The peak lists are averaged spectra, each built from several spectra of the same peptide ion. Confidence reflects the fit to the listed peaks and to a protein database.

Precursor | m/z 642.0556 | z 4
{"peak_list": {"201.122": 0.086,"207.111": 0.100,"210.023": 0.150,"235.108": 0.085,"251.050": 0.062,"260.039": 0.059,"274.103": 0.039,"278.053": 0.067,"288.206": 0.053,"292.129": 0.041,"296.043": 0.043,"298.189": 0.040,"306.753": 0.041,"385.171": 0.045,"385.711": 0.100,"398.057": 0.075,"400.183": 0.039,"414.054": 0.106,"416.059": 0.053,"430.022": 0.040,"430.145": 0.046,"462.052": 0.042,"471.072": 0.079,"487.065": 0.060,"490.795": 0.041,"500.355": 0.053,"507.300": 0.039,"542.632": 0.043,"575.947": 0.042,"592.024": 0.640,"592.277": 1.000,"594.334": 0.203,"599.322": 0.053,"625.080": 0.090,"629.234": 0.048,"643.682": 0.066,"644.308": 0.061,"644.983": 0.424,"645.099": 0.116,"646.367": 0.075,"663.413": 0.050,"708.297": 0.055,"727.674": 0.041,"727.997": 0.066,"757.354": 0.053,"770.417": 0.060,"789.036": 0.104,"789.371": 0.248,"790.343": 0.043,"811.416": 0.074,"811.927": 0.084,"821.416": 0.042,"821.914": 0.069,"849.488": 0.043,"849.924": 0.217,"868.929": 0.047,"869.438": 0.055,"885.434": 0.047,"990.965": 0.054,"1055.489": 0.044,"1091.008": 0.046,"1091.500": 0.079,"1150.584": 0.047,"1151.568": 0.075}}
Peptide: SIPSAEDEDFNYRFNSVSFKGR [highly likely]
Modified residues: none | Formula: C113H165N31O38 | Explained intensity: 47% | Bond coverage: 9 of 21
Marked peaks: 201.122 -> b(2), 507.300 -> y(4), 592.024 -> y(20)(4+), 592.277 -> y(20)(4+) isotope, 594.334 -> y(5), 599.322 -> y(10)(2+), 727.674 -> y(18)(3+), 727.997 -> y(18)(3+) isotope, 789.036 -> y(20)(3+), 789.371 -> y(20)(3+) isotope, 811.416 -> y(13)(2+), 811.927 -> y(13)(2+) isotope, 868.929 -> y(14)(2+), 869.438 -> y(14)(2+) isotope, 990.965 -> y(16)(2+), 1055.489 -> y(17)(2+), 1091.008 -> y(18)(2+), 1091.500 -> y(18)(2+) isotope

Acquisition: This sample is of Zea mays origin. The experiment used CID for fragmentation.